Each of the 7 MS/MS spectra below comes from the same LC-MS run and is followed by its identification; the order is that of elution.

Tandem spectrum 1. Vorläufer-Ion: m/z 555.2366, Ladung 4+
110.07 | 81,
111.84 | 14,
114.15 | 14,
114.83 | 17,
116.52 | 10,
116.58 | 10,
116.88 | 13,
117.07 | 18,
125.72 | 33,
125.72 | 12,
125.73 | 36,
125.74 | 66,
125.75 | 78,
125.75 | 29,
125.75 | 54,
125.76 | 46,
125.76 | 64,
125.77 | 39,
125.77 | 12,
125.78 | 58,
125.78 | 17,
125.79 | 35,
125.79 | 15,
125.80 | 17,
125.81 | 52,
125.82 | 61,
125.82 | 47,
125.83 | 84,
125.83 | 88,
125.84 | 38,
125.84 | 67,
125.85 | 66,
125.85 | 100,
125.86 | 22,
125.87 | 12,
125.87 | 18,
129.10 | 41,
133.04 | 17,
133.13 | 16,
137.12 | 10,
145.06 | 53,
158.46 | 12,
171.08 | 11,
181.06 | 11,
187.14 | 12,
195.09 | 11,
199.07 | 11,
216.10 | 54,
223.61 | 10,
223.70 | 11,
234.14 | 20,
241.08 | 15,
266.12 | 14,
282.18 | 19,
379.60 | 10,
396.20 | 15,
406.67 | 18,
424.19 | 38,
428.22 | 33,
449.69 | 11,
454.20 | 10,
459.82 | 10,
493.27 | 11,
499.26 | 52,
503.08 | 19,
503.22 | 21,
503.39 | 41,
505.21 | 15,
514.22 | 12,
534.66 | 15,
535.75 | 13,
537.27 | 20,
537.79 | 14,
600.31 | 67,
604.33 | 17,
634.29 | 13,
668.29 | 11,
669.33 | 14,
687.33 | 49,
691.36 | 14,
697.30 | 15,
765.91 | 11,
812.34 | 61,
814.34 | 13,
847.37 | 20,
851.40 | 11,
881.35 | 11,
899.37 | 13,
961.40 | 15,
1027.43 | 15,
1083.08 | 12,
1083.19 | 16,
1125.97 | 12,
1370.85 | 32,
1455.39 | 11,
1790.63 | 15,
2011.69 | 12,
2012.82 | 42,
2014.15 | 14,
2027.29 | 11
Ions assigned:
  234.14 y(2)
  428.22 y(4)
  499.26 y(5)
  600.31 y(6)
  687.33 y(7)
  847.37 y(8)
  961.40 y(9)
  668.29 y(18)³⁺
  145.06 b(2)
  216.10 b(3)
  424.19 b(5)
  537.27 b(6)
  697.30 b(7)
  812.34 b(8)
  406.67 b(8)²⁺
  899.37 b(9)
  1027.43 b(10)
  514.22 b(10)²⁺
  129.10 y(1)-H2O
  669.33 y(7)-H2O
  881.35 b(9)-H2O
  505.21 b(10)-H2O²⁺
  117.07 a(2)
  396.20 a(5)
  266.12 internal AGH
  110.07 imm. H
  133.04 imm. C(cam)
ID: SGAAHLC[+57.0215]DSQETNC[+57.0215]STAGHSK, secure
Mods: carbamidomethylation on C7 and carbamidomethylation on C14; Precursor error: -0.1 ppm

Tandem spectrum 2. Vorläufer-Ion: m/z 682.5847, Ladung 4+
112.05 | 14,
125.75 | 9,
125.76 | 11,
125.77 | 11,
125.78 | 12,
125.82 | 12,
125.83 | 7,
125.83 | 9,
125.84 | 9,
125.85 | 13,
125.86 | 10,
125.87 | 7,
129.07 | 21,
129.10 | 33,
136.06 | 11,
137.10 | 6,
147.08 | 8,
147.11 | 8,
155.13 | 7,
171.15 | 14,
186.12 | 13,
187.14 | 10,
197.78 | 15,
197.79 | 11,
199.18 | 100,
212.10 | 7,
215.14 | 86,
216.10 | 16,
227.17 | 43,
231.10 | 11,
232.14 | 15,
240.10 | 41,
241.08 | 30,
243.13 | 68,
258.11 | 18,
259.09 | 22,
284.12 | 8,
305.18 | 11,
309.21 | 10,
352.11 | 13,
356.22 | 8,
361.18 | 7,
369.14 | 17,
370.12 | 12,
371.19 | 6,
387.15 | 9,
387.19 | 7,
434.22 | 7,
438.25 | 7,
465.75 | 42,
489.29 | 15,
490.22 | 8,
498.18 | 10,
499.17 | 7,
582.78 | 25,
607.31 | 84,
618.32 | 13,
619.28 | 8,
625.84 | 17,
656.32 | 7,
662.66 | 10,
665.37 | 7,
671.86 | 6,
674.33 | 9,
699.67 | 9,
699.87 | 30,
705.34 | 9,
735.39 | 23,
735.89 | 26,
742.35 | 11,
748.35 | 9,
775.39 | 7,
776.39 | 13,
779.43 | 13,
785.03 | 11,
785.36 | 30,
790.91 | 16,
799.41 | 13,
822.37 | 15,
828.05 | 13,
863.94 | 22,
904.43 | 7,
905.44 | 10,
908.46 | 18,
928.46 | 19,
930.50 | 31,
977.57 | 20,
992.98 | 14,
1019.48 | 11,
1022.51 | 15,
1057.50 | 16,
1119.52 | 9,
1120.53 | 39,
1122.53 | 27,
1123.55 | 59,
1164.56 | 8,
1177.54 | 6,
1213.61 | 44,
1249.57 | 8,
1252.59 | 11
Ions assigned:
  232.14 y(2)
  361.18 y(3)
  490.22 y(4)
  618.32 y(5)
  930.50 y(8)
  465.75 y(8)²⁺
  1213.61 y(11)
  607.31 y(11)²⁺
  699.87 y(13)²⁺
  735.39 y(14)²⁺
  799.41 y(15)²⁺
  863.94 y(16)²⁺
  928.46 y(17)²⁺
  992.98 y(18)²⁺
  1057.50 y(19)²⁺
  705.34 y(19)³⁺
  748.35 y(20)³⁺
  227.17 b(2)
  356.22 b(3)
  790.91 y(15)-NH3²⁺
  1177.54 y(21)-NH3²⁺
  199.18 a(2)
  284.12 internal PGE
  369.14 internal EQE-H2O
  371.19 internal LEQ
  387.15 internal EQE
  387.19 internal KEE
  735.89 y(14)²⁺ isotope
ID: ILEQEEEEEQAGKPGEPSKKEEGR isolated at M+1, probable
Mods: none

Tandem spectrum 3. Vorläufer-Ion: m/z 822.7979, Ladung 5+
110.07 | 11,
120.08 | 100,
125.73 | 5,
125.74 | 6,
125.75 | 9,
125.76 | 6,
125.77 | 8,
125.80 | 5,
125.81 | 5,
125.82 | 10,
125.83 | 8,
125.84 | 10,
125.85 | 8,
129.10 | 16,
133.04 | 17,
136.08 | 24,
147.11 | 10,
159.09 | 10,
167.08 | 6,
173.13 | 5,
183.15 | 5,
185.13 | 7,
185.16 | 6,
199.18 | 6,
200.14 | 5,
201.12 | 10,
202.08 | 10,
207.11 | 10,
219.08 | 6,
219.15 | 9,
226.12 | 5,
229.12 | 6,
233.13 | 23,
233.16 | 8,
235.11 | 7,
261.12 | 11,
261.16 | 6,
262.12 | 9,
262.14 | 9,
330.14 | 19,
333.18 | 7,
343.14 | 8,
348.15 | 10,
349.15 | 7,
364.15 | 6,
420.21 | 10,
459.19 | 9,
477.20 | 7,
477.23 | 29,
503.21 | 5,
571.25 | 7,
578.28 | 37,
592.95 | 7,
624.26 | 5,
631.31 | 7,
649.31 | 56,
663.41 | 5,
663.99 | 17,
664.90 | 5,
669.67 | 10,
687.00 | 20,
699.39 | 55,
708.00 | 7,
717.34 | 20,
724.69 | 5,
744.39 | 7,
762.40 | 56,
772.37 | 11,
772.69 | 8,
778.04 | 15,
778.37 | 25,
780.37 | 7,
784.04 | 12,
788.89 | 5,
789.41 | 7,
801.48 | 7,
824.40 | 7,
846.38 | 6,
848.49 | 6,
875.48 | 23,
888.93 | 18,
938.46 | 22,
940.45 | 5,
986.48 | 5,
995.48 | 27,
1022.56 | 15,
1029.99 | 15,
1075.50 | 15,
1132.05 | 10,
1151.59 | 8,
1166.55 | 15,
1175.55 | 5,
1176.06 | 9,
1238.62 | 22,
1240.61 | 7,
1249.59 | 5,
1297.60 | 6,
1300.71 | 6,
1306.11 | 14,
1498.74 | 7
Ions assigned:
  147.11 y(1)
  262.14 y(2)
  333.18 y(3)
  420.21 y(4)
  477.23 y(5)
  578.28 y(6)
  649.31 y(7)
  762.40 y(8)
  875.48 y(9)
  1022.56 y(10)
  1151.59 y(11)
  1238.62 y(12)
  1498.74 y(14)
  202.08 b(2)
  940.45 b(9)
  788.89 b(15)²⁺
  824.40 b(16)²⁺
  888.93 b(17)²⁺
  592.95 b(17)³⁺
  938.46 b(18)²⁺
  995.48 b(19)²⁺
  663.99 b(19)³⁺
  1075.50 b(20)²⁺
  717.34 b(20)³⁺
  1132.05 b(21)²⁺
  1175.55 b(22)²⁺
  784.04 b(22)³⁺
  1306.11 b(24)²⁺
  129.10 y(1)-H2O
  631.31 y(7)-H2O
  744.39 y(8)-H2O
  780.37 b(15)-NH3²⁺
  1166.55 b(22)-H2O²⁺
  1297.60 b(24)-NH3²⁺
  173.13 internal LS-CO
  185.13 internal LA
  201.12 internal LS
  207.11 internal SF-CO
  229.12 internal EV
  233.13 internal PY-CO
  233.16 internal FI-CO
  235.11 internal SF
  261.12 internal PY
  261.16 internal FI
  262.12 internal FN
  330.14 internal PYS-H2O
  348.15 internal PYS
  349.15 internal SFN
  364.15 internal SEF
  477.20 internal PYSE
  624.26 internal PYSEF
  110.07 imm. H
  120.08 imm. F
  133.04 imm. C(cam)
  136.08 imm. Y
  1176.06 b(22)²⁺ isotope
ID: SNTTSKPSHLVDAHTAEVNC[+57.0215]LSFNPYSEFILATGSADK isolated at M+1, probable
Mods: carbamidomethylation on C20

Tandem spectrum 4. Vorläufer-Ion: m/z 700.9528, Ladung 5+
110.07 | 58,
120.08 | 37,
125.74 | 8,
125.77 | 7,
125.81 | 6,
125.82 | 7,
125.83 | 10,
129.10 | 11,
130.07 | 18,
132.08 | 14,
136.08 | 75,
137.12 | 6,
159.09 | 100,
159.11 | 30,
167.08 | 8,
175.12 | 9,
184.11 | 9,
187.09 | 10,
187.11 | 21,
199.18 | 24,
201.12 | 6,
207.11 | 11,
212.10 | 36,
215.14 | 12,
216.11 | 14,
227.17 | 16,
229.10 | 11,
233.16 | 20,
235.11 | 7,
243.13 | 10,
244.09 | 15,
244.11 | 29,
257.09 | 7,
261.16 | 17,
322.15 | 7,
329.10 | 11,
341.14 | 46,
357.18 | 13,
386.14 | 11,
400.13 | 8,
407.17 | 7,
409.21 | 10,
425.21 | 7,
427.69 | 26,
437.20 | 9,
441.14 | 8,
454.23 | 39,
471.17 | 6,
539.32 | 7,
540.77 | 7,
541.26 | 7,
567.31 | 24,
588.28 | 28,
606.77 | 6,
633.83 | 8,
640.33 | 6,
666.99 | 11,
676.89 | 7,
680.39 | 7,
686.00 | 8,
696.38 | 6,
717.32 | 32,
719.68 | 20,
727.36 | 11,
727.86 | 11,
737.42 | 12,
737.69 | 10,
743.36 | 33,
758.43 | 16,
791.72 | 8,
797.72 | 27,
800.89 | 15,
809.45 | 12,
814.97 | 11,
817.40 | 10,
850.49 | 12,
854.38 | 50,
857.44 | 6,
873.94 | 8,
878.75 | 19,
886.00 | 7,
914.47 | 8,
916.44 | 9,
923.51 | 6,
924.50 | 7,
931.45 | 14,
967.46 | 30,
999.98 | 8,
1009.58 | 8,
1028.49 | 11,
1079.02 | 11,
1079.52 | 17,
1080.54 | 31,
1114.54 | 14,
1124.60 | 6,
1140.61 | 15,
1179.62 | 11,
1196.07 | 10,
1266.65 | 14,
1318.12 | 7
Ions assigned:
  175.12 y(1)
  425.21 y(3)
  588.28 y(4)
  717.32 y(5)
  854.38 y(6)
  427.69 y(6)²⁺
  967.46 y(7)
  1080.54 y(8)
  540.77 y(8)²⁺
  1179.62 y(9)
  1266.65 y(10)
  633.83 y(10)²⁺
  817.40 y(13)²⁺
  873.94 y(14)²⁺
  931.45 y(15)²⁺
  999.98 y(16)²⁺
  666.99 y(16)³⁺
  1028.49 y(17)²⁺
  686.00 y(17)³⁺
  1079.02 y(18)²⁺
  719.68 y(18)³⁺
  1114.54 y(19)²⁺
  743.36 y(19)³⁺
  1196.07 y(20)²⁺
  797.72 y(20)³⁺
  878.75 y(22)³⁺
  916.44 y(23)³⁺
  187.11 b(2)
  640.33 b(6)
  923.51 b(9)
  159.11 a(2)
  184.11 internal PN-CO
  199.18 internal LI-CO
  207.11 internal YA-CO
  212.10 internal PN
  215.14 internal IT
  216.11 internal GW-CO
  227.17 internal LI
  235.11 internal YA
  243.13 internal EL
  244.09 internal NE
  244.11 internal GW
  341.14 internal PNE
  357.18 internal NEL
  407.17 internal GWY
  454.23 internal PNEL
  567.31 internal PNELI
  110.07 imm. H
  136.08 imm. Y
  159.09 imm. W
  1079.52 y(18)²⁺ isotope
ID: VSPNELILGWYATGHDITEHSVLIHEYYSR isolated at M+1, probable
Mods: none

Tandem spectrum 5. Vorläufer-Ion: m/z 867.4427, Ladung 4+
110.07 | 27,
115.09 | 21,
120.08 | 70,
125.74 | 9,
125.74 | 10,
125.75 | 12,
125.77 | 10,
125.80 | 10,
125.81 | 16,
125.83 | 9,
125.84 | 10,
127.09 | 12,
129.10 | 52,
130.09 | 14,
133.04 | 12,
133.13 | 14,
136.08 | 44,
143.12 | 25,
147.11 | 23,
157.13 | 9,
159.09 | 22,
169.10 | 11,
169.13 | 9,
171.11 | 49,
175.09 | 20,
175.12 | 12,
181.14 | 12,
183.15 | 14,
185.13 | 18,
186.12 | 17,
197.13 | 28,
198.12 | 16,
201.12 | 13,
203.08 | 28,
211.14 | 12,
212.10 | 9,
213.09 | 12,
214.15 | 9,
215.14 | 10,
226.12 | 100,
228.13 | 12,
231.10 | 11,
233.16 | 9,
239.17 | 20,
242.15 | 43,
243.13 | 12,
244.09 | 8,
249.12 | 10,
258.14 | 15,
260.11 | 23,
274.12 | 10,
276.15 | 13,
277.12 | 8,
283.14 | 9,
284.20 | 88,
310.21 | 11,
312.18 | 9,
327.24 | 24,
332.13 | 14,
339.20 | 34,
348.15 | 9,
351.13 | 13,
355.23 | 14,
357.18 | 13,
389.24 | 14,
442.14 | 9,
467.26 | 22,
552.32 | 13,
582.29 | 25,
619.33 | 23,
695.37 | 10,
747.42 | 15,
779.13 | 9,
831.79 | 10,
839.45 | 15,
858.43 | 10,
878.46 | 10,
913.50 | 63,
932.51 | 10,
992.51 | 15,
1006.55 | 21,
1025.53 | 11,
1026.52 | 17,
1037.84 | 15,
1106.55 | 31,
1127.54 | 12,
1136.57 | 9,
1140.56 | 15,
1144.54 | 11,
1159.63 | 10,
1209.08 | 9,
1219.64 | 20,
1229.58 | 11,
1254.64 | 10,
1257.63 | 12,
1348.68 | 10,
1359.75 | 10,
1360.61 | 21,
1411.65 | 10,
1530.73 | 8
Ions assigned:
  147.11 y(1)
  276.15 y(2)
  389.24 y(3)
  619.33 y(5)
  747.42 y(6)
  878.46 y(7)
  992.51 y(8)
  1106.55 y(9)
  1219.64 y(10)
  1348.68 y(11)
  1127.54 y(19)²⁺
  1209.08 y(20)²⁺
  1037.84 y(26)³⁺
  171.11 b(2)
  284.20 b(3)
  355.23 b(4)
  129.10 y(1)-H2O
  130.09 y(1)-NH3
  258.14 y(2)-H2O
  143.12 a(2)
  327.24 a(4)
  242.15 internal GLA
  339.20 internal PQI
  357.18 internal IQD
  467.26 internal PQIQ
  582.29 internal PQIQD
  695.37 internal PQIQDL
  120.08 imm. F
  136.08 imm. Y
ID: LGLAPQIQDLYGKVDFTEEEINNMKTELEK isolated at M+1, probable
Mods: none

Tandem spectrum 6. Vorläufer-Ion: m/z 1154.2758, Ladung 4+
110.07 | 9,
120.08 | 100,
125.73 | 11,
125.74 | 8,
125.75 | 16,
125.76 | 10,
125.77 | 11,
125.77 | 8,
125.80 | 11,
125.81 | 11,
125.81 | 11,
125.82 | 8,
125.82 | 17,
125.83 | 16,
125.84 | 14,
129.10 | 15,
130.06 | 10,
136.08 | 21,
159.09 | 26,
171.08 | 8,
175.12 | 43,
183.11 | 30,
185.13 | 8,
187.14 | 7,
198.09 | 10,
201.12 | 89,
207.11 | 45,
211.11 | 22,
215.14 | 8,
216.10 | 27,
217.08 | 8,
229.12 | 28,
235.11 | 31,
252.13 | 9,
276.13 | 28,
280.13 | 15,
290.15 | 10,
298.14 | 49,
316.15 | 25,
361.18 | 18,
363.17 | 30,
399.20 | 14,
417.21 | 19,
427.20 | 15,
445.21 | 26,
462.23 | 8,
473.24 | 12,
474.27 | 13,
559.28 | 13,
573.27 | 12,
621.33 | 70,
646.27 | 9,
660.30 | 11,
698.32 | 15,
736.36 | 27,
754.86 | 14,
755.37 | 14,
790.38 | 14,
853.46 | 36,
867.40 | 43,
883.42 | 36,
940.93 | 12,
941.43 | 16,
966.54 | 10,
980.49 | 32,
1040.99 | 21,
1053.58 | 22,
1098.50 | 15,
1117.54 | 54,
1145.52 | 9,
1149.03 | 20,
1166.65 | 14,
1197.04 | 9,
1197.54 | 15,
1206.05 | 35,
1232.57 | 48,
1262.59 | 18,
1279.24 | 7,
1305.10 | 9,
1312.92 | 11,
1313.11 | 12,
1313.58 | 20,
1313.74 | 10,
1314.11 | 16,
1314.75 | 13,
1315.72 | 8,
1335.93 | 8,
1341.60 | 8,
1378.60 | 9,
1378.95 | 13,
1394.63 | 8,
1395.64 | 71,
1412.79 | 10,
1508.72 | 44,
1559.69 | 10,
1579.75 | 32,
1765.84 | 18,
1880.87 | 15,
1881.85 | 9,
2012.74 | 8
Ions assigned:
  175.12 y(1)
  290.15 y(2)
  361.18 y(3)
  474.27 y(4)
  621.33 y(5)
  736.36 y(6)
  867.40 y(7)
  980.49 y(8)
  1117.54 y(9)
  559.28 y(9)²⁺
  1232.57 y(10)
  1395.64 y(11)
  698.32 y(11)²⁺
  1508.72 y(12)
  754.86 y(12)²⁺
  1579.75 y(13)
  790.38 y(13)²⁺
  1765.84 y(14)
  883.42 y(14)²⁺
  1880.87 y(15)
  940.93 y(15)²⁺
  1040.99 y(17)²⁺
  1098.50 y(18)²⁺
  1149.03 y(19)²⁺
  1206.05 y(20)²⁺
  1262.59 y(21)²⁺
  1313.11 y(22)²⁺
  1341.60 y(34)³⁺
  229.12 b(2)
  316.15 b(3)
  1378.60 y(11)-NH3
  1197.04 y(20)-H2O²⁺
  1197.54 y(20)-NH3²⁺
  211.11 b(2)-H2O
  298.14 b(3)-H2O
  445.21 b(4)-H2O
  573.27 b(5)-H2O
  660.30 b(6)-H2O
  201.12 a(2)
  185.13 internal AL
  187.14 internal TL-CO
  198.09 internal QS-H2O
  207.11 internal SF-CO
  215.14 internal TL
  216.10 internal QS
  217.08 internal ES
  235.11 internal SF
  276.13 internal FQ
  363.17 internal SFQ
  462.23 internal VSFQ
  110.07 imm. H
  120.08 imm. F
  136.08 imm. Y
  159.09 imm. W
  755.37 y(12)²⁺ isotope
  941.43 y(15)²⁺ isotope
ID: EVSFQSTGESEWKDTNYTLNTDSLDWALYDHLMDFLADR isolated at M+1, probable
Mods: none

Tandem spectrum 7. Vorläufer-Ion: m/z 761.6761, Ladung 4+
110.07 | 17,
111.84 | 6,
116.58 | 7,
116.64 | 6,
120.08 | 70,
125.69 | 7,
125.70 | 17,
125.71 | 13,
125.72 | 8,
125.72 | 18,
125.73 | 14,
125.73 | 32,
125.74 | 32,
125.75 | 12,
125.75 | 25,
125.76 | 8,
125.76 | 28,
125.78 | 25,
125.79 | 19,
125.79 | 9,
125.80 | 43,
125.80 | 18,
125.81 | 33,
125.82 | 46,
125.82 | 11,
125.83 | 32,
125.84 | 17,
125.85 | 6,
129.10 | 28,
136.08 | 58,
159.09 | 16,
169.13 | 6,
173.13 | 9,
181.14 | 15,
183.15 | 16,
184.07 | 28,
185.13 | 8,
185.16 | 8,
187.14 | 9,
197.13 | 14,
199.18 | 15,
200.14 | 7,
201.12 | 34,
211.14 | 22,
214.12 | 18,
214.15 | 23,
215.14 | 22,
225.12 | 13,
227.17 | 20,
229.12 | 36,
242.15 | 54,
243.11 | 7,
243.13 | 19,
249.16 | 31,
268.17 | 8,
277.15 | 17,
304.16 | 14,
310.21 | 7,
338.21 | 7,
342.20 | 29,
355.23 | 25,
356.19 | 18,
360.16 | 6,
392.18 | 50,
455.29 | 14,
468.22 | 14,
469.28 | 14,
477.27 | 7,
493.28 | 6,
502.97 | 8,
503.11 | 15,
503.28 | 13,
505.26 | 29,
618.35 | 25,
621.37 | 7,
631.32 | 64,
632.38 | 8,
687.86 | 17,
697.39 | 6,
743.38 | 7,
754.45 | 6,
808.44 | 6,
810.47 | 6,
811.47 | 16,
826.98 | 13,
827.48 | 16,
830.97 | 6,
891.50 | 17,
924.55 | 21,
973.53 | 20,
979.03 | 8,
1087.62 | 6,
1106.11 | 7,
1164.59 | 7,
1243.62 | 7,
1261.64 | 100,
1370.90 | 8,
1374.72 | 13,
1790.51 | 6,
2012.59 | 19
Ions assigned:
  493.28 y(4)
  621.37 y(5)
  1164.59 y(10)
  1261.64 y(11)
  631.32 y(11)²⁺
  1374.72 y(12)
  687.86 y(12)²⁺
  808.44 y(14)²⁺
  979.03 y(17)²⁺
  277.15 b(2)
  392.18 b(3)
  505.26 b(4)
  618.35 b(5)
  973.53 b(8)
  129.10 y(1)-H2O
  1243.62 y(11)-H2O
  743.38 y(13)-NH3²⁺
  249.16 a(2)
  477.27 a(4)
  268.17 internal LPG
  342.20 internal DII
  355.23 internal ILQ
  356.19 internal LQN
  455.29 internal DIIL
  469.28 internal ILQN
  120.08 imm. F
  136.08 imm. Y
ID: LYDIILQNLVELLQLPGLEEDKAFQK isolated at M+1, probable
Mods: none

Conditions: The sample was obtained from Homo sapiens. Burkitt lymphoma cell lysates digested; whole proteome and phosphotyrosine-enriched peptides analysed by LC-MS/MS on a Q Exactive. Recorded for this sample: material: Burkitt lymphoma cells; extract: whole proteome; method: Q Exactive LC-MS/MS. The digest was prepared with trypsin. MS/MS fragmentation: HCD.